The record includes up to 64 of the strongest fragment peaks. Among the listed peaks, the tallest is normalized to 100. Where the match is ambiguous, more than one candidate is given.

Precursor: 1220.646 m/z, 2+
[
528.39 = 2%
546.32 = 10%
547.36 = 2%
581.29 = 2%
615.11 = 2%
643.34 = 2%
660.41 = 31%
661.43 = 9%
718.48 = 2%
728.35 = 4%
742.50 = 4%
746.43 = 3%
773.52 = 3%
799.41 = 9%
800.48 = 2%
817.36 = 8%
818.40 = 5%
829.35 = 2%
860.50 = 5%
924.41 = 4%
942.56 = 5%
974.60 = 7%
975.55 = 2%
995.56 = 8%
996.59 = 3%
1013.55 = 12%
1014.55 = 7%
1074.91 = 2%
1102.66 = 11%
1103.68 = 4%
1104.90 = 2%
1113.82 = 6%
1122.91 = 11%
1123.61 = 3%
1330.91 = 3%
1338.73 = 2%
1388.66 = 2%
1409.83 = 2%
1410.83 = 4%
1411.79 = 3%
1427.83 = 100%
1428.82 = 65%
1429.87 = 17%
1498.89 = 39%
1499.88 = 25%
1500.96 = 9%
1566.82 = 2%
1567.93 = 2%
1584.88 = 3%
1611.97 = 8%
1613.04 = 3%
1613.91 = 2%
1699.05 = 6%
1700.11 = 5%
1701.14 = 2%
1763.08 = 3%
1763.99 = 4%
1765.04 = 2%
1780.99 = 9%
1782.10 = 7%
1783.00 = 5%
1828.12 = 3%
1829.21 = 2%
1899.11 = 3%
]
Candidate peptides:
  PVPFTAESLAPEVQNSIPSSLTR [99%]
Elemental formula: C108H174N28O36 | Calculated monoisotopic mass: 2439.2646 Da | Share of listed intensity explained: 81% | Bonds covered: 13 of 22 | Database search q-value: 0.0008 | Measured neutral mass: 2439.277 Da | Order not fixed by the main ion series: P1-V2, P3-T5, E12-V13, P18-R23
Peaks accounted for:
mz,ion
660.41,y6
773.52,y7
860.50,y8
974.60,y9
1102.66,y10
1330.91,y12
1427.83,y13
1498.89,y14
1611.97,y15
1699.05,y16
1828.12,y17
1899.11,y18
1122.91,y21++
742.50,b7
942.56,b9
1013.55,b10
1338.73,b13
1780.99,b17
546.32,y5-NH3
643.34,y6-NH3
1409.83,y13-H2O
1410.83,y13-NH3
924.41,b9-H2O
995.56,b10-H2O
1763.08,b17-H2O
1763.99,b17-NH3
547.36,y5-NH3 isotope
661.43,y6 isotope
975.55,y9 isotope
1014.55,b10 isotope
1103.68,y10 isotope
1411.79,y13-NH3 isotope
1428.82,y13 isotope
1499.88,y14 isotope
1613.04,y15 isotope
1700.11,y16 isotope
1765.04,b17-NH3 isotope
1782.10,b17 isotope
1829.21,y17 isotope

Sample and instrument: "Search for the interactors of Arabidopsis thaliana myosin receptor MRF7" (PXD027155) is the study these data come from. In terms of species, the sample is from Arabidopsis thaliana. Recorded for this sample: strain: Col-0; material: whole seedlings; genotype: overexpression of GFP-ΔMRF7 (lacking DUF593); treatment: GFP-Trap pull-down; time: 2 weeks; medium: half-strength MS agar; extract: GFP-Trap co-immunoprecipitate, in-gel trypsin digest. Protein digestion was performed with trypsin. Fragmentation: CID; instrument: LTQ Orbitrap Velos. Low-resolution MS/MS; allow 0.5 m/z on fragment masses.